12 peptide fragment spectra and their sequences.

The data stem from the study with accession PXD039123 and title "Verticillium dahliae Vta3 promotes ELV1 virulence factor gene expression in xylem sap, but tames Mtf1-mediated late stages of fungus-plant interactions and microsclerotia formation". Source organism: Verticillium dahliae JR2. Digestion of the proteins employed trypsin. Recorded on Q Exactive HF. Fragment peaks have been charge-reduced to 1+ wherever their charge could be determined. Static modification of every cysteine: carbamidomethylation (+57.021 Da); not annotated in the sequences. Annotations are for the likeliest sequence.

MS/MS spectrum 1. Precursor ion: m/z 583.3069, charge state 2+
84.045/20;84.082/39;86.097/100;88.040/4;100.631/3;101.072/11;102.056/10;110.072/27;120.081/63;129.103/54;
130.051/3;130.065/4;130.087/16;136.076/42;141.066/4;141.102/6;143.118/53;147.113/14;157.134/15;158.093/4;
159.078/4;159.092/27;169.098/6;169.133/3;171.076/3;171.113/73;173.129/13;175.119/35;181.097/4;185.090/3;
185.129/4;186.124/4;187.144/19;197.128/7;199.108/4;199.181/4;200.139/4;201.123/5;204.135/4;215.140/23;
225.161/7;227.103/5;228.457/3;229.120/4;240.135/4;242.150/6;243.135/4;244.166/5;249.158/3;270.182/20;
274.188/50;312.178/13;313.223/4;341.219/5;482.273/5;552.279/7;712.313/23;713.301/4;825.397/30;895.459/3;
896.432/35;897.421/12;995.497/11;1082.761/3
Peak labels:
175.119 y1 +R
274.188 y2 +V
552.279 y4 +YD
712.313 y5 +C
825.397 y6 +I
896.432 y7 +A
995.497 y8 +V
171.113 b2 +VA
270.182 b3 +V
341.219 b4 +A
158.093 y1-17
143.118 a2
313.223 a4
157.134 int(AI-28)
185.129 int(AI)
242.150 int(AVA)
86.097 Imm-L/I
88.040 Imm-D
136.076 Imm-Y
Top candidate: VAVAICYDVR - 99%
Formula: C51H84N14O15S
Backbone bonds with an ion: 7 of 9

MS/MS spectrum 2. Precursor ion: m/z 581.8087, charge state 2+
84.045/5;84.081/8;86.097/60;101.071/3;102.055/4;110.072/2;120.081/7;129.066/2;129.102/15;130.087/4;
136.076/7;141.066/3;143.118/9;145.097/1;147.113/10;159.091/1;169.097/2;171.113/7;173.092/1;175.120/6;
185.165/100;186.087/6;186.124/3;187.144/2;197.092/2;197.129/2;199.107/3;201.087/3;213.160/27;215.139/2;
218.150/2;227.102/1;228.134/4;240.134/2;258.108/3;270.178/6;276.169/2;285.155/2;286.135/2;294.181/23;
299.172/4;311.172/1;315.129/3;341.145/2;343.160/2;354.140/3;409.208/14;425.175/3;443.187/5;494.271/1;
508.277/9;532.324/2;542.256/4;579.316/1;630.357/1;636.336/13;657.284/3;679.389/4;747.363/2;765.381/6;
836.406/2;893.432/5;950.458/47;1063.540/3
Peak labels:
147.113 y1 +K
294.181 y2 +F
409.208 y3 +D
508.277 y4 +V
579.316 y5 +A
636.336 y6 +G
765.381 y7 +E
836.406 y8 +A
893.432 y9 +G
950.458 y10 +G
1063.540 y11 +L
213.160 b2 +VL
270.178 b3 +G
129.102 y1-18
130.087 y1-17
276.169 y2-18
747.363 y7-18
185.165 a2
101.071 int(GA-28)
129.066 int(GA)
143.118 int(LG-28)
171.113 int(LG)
173.092 int(AE-28)
186.087 int(GGA)
201.087 int(AE)
228.134 int(LGG)
258.108 int(GAE)
299.172 int(LGGA)
315.129 int(GGAE)
343.160 int(GAVD)
84.045 Imm-E-18
84.081 Imm-K-17
86.097 Imm-L/I
102.055 Imm-E
120.081 Imm-F
Top candidate: VLGGAEGAVDFK - 99%
Formula: C52H83N13O17
Backbone bonds with an ion: 11 of 11

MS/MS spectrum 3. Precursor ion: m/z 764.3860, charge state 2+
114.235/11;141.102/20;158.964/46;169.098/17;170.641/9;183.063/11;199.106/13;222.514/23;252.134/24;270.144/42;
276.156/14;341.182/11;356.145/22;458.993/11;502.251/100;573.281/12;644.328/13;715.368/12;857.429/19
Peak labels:
276.156 y2 +EK
502.251 y4 +PE
573.281 y5 +A
644.328 y6 +A
715.368 y7 +A
857.429 y9 +AA
169.098 b2 +AP
270.144 b3 +T
341.182 b4 +A
252.134 b3-18
141.102 a2
199.106 int(PT)
356.145 int(PEE)
Top candidate: APTATTQAAAAAPEEK - 99%
Formula: C64H106N18O25
Backbone bonds with an ion: 9 of 15

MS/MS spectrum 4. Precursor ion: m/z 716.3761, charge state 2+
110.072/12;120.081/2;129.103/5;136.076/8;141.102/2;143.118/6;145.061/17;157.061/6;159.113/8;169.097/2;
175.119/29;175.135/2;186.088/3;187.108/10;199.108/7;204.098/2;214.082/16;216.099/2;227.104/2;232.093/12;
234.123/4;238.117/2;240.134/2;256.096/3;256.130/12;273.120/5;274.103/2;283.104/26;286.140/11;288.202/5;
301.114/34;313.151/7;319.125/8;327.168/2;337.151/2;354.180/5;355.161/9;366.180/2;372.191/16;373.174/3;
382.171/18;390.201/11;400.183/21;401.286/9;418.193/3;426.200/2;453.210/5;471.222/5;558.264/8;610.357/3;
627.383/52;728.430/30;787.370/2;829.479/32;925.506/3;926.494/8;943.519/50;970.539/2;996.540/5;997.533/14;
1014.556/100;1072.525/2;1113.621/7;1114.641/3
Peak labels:
175.119 y1 +R
288.202 y2 +L
401.286 y3 +L
627.383 y5 +PE
728.430 y6 +T
829.479 y7 +T
943.519 y8 +N
1014.556 y9 +A
1113.621 y10 +V
145.061 b2 +SG
232.093 b3 +S
319.125 b4 +S
418.193 b5 +V
610.357 y5-17
925.506 y8-18
926.494 y8-17
996.540 y9-18
997.533 y9-17
214.082 b3-18
301.114 b4-18
400.183 b5-18
471.222 b6-18
204.098 a3
390.201 a5
159.113 int(SV-28)
169.097 int(SV-18)
186.088 int(AN)
187.108 int(SV)
199.108 int(TP)
216.099 int(NT)
227.104 int(PE)
372.191 int(SVAN)
Top candidate: SGSSVANTTPELLR - 99%
Formula: C59H102N18O23
Backbone bonds with an ion: 11 of 13

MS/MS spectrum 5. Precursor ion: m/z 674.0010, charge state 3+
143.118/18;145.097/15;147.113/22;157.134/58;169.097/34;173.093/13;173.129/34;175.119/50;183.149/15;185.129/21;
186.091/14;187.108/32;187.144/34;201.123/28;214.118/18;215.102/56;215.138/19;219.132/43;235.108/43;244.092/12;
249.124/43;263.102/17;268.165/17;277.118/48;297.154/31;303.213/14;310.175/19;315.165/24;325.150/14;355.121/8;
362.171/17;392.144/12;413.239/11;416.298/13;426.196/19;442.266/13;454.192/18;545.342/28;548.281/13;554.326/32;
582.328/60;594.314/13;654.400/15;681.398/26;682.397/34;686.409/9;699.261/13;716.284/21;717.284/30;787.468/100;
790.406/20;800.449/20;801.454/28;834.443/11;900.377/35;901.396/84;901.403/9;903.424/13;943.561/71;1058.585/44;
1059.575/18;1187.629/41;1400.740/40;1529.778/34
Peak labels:
175.119 y1 +R
303.213 y2 +K
416.298 y3 +L
545.342 y4 +E
787.468 y6 +LE
943.561 y8 +GV
1058.585 y9 +D
1187.629 y10 +E
594.314 y10^2
1400.740 y13 +GGV
1529.778 y14 +E
215.102 b2 +VD
362.171 b3 +F
716.284 b7-18
187.108 a2
214.118 int(GGV)
244.092 int(EGG)
392.144 int(DFE)
Top candidate: VDFEEGGVEDGVLEELKR - 99%
Formula: C87H138N22O33
Backbone bonds with an ion: 12 of 17

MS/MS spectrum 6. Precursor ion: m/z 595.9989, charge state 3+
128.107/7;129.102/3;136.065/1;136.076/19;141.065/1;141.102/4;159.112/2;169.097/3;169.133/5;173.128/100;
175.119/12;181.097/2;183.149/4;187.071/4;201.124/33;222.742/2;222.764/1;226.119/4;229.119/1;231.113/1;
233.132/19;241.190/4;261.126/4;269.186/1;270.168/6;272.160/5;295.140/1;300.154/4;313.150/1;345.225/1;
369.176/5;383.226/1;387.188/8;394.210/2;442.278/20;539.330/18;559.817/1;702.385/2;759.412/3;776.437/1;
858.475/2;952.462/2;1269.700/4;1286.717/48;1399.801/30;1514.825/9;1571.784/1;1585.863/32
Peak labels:
175.119 y1 +R
776.437 y7
559.817 y11^2
1286.717 y13 +PA
1399.801 y14 +L
1514.825 y15 +D
1585.863 y16 +A
201.124 b2 +SI
272.160 b3 +A
387.188 b4 +D
702.385 y6-17
759.412 y7-17
858.475 y8-17
1269.700 y13-17
369.176 b4-18
173.128 a2
141.102 int(PA-28)
169.097 int(PA)
187.071 int(AD)
226.119 int(PAG)
229.119 int(DL)
300.154 int(IAD)
313.150 int(PAGS)
Top candidate: SIADLPAGSVVGTSSIRR - 90%
Formula: C75H132N24O26
Backbone bonds with an ion: 7 of 17

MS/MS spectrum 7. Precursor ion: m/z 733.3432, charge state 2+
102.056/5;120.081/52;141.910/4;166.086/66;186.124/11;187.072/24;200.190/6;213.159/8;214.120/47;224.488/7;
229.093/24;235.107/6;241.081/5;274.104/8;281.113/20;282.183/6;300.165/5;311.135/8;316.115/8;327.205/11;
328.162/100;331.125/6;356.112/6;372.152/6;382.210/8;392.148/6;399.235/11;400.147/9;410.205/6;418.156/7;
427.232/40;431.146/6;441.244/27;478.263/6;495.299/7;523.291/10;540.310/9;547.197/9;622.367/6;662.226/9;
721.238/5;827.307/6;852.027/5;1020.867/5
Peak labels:
166.086 y1 +F
281.113 y2 +D
827.307 y8
214.120 b2 +VN
328.162 b3 +N
427.232 b4 +V
540.310 b5 +I
392.148 y3-18
311.135 b3-17
410.205 b4-17
523.291 b5-17
622.367 b6-17
186.124 a2
300.165 a3
399.235 a4
187.072 int(GE)
213.159 int(VI)
229.093 int(NN)
274.104 int(SGE)
316.115 int(GEE)
327.205 int(NVI)
331.125 int(GSGE)
441.244 int(NNVI)
102.056 Imm-E
120.081 Imm-F
Top candidate: VNNVIVSGSGEEDF - 99%
Formula: C62H96N16O25
Backbone bonds with an ion: 7 of 13

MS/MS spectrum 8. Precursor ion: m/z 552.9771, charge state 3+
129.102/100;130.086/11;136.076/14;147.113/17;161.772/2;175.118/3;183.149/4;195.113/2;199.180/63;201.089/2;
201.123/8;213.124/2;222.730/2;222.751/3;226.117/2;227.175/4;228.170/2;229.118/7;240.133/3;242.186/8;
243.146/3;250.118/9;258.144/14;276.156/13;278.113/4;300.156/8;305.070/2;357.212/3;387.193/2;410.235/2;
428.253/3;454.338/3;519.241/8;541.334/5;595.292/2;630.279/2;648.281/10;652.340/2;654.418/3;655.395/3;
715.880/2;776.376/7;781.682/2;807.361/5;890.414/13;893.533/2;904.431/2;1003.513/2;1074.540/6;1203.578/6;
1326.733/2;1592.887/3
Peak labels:
147.113 y1 +K
276.156 y2 +E
519.241 y4 +NE
648.281 y5 +E
776.376 y6 +K
890.414 y7 +N
1003.513 y8 +I
1074.540 y9 +A
1203.578 y10 +E
715.880 y12^2 +KV
227.175 b2 +II
454.338 b4 +KV
654.418 b6 +EA
129.102 y1-18
130.086 y1-17
258.144 y2-18
387.193 y3-18
630.279 y5-18
199.180 a2
201.089 int(EA)
201.123 int(VE-28)
228.170 int(KV)
229.118 int(VE)
242.186 int(IK)
243.146 int(NK)
300.156 int(VEA)
357.212 int(KVE)
428.253 int(KVEA)
Top candidate: IIKVEAINKENEEK - 99%
Formula: C72H125N19O25
Backbone bonds with an ion: 10 of 13

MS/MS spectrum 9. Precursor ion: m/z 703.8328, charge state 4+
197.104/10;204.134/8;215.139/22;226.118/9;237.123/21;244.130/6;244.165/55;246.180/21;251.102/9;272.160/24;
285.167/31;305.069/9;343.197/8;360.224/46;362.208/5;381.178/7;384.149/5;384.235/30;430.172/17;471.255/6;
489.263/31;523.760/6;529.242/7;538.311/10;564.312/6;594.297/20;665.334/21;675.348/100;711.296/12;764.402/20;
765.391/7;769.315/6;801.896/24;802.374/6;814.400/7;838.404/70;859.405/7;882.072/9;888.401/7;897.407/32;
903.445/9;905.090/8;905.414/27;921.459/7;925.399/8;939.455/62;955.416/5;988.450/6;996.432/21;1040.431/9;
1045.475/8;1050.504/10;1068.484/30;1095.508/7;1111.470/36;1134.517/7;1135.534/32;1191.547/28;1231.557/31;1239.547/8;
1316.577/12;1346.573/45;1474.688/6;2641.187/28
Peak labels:
246.180 y2 +VK
360.224 y3 +N
489.263 y4 +E
675.348 y5 +W
838.404 y6 +Y
939.455 y7 +T
1068.484 y8 +E
1231.557 y9 +Y
1346.573 y10 +D
1474.688 y11 +K
801.896 y12^2 +K
859.405 y13^2 +D
905.090 y23^3
384.235 b4
538.311 b6 +PG
764.402 b8 +PE
1095.508 b11 +SED
343.197 y3-17
471.255 y4-18
921.459 y7-18
1050.504 y8-18
244.130 int(DK)
285.167 int(AGR)
381.178 int(PGPE)
430.172 int(WEN)
529.242 int(WENV)
Top candidate: VAGRPGPESEDDKKDYETYWENVK - 99%
Formula: C123H182N32O44
Backbone bonds with an ion: 16 of 23

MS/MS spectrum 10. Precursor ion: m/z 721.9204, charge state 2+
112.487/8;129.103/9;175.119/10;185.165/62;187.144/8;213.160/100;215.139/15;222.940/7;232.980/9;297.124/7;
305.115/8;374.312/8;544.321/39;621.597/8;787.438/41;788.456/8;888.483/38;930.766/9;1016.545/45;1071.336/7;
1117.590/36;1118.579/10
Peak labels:
175.119 y1 +R
544.321 y6
787.438 y9 +GSV
888.483 y10 +T
1016.545 y12 +GA
1117.590 y13 +T
213.160 b2 +VL
185.165 a2
187.144 int(LT-28)
215.139 int(LT)
Top candidate: VLLTGATGSVGGAALR - 90%
Formula: C62H111N19O20
Backbone bonds with an ion: 7 of 15

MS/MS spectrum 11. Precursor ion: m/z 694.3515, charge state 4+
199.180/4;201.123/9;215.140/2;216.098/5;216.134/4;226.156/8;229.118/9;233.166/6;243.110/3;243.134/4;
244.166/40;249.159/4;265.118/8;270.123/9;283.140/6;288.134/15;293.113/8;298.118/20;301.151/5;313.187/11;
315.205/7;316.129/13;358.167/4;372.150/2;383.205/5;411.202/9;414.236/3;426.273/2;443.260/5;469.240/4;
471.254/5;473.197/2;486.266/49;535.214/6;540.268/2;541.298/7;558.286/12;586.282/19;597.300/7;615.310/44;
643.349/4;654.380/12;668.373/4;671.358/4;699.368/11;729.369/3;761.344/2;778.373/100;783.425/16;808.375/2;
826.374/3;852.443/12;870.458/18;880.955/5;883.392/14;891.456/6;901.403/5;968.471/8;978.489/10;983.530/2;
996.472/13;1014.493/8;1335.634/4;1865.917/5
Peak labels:
244.166 y2 +PK
315.205 y3 +A
486.266 y5 +GN
615.310 y6 +E
778.373 y7 +Y
891.456 y8 +I
978.489 y9 +S
1335.634 y12 +DLE
880.955 y16^2
316.129 b2 +EW
901.403 b8
1014.493 b9 +I
226.156 y2-18
469.240 y5-17
597.300 y6-18
761.344 y7-17
298.118 b2-18
411.202 b3-18
826.374 b7-18
883.392 b8-18
996.472 b9-18
1865.917 b17-18
288.134 a2
201.123 int(SI)
215.140 int(LE-28)
216.134 int(SK)
229.118 int(ID)
243.110 int(GNA)
243.134 int(LE)
265.118 int(YE-28)
283.140 int(NAP)
293.113 int(YE)
301.151 int(DGK)
313.187 int(PSK)
372.150 int(EGNA)
414.236 int(IDGK)
426.273 int(IPSK)
541.298 int(PSKID)
654.380 int(PSKIDL)
Top candidate: EWIDGKDGIPSKIDLESIYEGNAPK - 99%
Formula: C124H192N30O42
Backbone bonds with an ion: 11 of 24

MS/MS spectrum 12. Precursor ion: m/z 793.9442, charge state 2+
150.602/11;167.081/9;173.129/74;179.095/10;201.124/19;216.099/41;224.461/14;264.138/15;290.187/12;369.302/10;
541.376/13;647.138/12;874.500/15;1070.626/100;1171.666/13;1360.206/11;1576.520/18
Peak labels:
541.376 y5
874.500 y8 +EFG
1070.626 y10 +PV
1171.666 y11 +T
201.124 b2 +TV
173.129 a2
216.099 int(SQ)
Top candidate: TVSQTPVEFGPALLK - 90%
Formula: C73H119N17O22
Backbone bonds with an ion: 5 of 14